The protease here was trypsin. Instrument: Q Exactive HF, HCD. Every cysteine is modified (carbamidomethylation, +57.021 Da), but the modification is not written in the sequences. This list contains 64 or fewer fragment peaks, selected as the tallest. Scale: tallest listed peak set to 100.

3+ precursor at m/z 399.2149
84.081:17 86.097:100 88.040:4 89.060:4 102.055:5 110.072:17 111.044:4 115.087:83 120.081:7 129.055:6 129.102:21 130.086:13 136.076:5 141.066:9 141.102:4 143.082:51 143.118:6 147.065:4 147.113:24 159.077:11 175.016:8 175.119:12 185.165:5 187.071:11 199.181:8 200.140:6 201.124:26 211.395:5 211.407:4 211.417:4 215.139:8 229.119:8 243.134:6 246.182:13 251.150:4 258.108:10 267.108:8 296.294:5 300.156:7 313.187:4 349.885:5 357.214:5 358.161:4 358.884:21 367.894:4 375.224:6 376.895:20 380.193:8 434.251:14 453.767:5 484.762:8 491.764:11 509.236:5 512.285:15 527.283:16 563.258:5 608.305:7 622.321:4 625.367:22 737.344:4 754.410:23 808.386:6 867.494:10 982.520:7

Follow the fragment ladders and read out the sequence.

The precursor ion at m/z 399.2149 carries charge 3+, so its neutral mass is 1194.623 Da.

Starting from water plus a proton (19.018), the y series reads from the C-terminus:
y1 147.113: +128.095 = K
y2 246.182: +99.069 = V
y3 375.224: +129.042 = E
y4 512.285: +137.061 = H
y5 625.367: +113.082 = L/I
y6 754.410: +129.043 = E
y7 867.494: +113.084 = L/I
y8 982.520: +115.026 = D
The gap from the last y ion to the whole peptide (MH+) is 213.11, which corresponds to perhaps G + R, or N + V (order unknown)

Partial sequence: <gap 213.11>DLELHEVK. Each L may be isoleucine.

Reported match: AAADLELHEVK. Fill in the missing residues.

213.11 = AAA (calculated 213.111)
The peptide's calculated mass is 1194.624 Da.

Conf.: secure
Assigned peaks: 84.08: Imm-K-NH3, 86.10: Imm-L/I, 88.04: Imm-D, 102.06: Imm-E, 110.07: Imm-H, 115.09: a2, 129.10: y1-H2O, 130.09: y1-NH3, 143.08: b2, 147.11: y1, 159.08: internal-AD-CO, 187.07: internal-AD, 201.12: internal-DL-CO, 215.14: internal-LE-CO, 229.12: internal-DL, 243.13: internal-LE, 246.18: y2, 251.15: internal-LH, 258.11: internal-AAD, 267.11: internal-HE, 300.16: internal-ADL, 313.19: y5^2+, 357.21: y3-H2O, 358.16: internal-DLE, 375.22: y3, 380.19: internal-ELH, 434.25: y7^2+, 491.76: y8^2+, 509.24: internal-ELHE, 512.29: y4, 527.28: y9^2+, 625.37: y5, 754.41: y6, 867.49: y7, 982.52: y8